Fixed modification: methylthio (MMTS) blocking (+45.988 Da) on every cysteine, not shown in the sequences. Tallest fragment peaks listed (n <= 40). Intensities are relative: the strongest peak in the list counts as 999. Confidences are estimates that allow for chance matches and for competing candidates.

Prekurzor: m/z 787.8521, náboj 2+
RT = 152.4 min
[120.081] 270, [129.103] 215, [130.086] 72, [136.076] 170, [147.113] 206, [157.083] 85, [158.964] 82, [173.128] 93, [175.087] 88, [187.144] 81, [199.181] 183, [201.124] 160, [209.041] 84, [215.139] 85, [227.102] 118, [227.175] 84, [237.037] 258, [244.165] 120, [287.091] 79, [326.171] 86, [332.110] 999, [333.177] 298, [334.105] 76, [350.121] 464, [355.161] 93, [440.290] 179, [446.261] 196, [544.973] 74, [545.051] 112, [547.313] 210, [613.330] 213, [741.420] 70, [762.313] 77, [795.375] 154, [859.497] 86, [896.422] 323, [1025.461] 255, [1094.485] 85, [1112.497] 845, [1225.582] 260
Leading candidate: CSLLSETCVTIGEK
Confidence in the match: near certain, 99%
PTMs: only the fixed ones | Monoisotopic mass: 1573.6860 Da | Error: +2.3 ppm | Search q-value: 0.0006 | Cleavage: one end was not made by the enzyme
Marked peaks:
* 332.110 = b3-H2O
* 1112.497 = y10
* 350.121 = b3
* 896.422 = y8
* 333.177 = y3
* 1225.582 = y11
* 237.037 = b2
* 1025.461 = y9
* 129.103 = y1-H2O
* 547.313 = y5
* 147.113 = y1
* 446.261 = y4
* 199.181 = LL-CO internal
* 201.124 = SL internal
* 795.375 = y7
* 173.128 = SL-CO internal
* 215.139 = TI internal
* 1094.485 = y10-H2O
* 209.041 = a2
* 227.175 = LL internal
* 187.144 = TI-CO internal
* 762.313 = b7-H2O
* 130.086 = y1-NH3

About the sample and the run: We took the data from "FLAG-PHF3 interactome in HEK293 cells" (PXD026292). Sampled organism(s): Homo sapiens. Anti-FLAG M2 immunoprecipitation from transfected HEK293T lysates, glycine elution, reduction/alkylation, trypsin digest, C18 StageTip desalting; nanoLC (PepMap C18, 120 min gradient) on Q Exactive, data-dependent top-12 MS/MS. Recorded for this sample: strain: HEK293T; material: cells (anti-FLAG immunoprecipitate); time: 48 h after transfection. Digestion was done with trypsin. The fragmentation method was HCD, and the measurements were made on Q Exactive.